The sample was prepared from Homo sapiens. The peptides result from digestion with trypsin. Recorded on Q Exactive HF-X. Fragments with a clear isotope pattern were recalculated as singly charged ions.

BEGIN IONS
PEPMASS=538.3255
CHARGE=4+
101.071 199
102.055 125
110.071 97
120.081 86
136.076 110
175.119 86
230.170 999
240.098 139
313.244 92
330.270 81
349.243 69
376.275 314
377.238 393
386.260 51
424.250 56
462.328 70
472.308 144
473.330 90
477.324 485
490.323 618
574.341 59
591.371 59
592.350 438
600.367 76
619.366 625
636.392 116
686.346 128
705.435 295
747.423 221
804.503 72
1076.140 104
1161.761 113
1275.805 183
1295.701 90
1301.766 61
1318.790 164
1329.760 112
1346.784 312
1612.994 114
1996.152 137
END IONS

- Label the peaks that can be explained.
  376.275 y_1
477.324 y_2
592.350 y_3
705.435 y_4
804.503 y_5
1161.761 y_6
1275.805 y_7
377.238 b_1
490.323 b_2
619.366 b_3
747.423 b_4
1346.784 b_7
574.341 y_3-H2O
472.308 b_2-H2O
1329.760 b_7-NH3
349.243 a_1
462.328 a_2
591.371 a_3
1318.790 a_7
600.367 int QNK(+229.16)
101.071 imm Q
102.055 imm E
120.081 imm F
230.170 tag ion

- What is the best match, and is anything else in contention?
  {"(+229.16)-FLEQQNK(+229.16)VLDTK(+229.16)": "high, 99%"}

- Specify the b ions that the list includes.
  b1, b2, b3, b4 and b7.

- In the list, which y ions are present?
  y1, y2, y3, y4, y5, y6 and y7.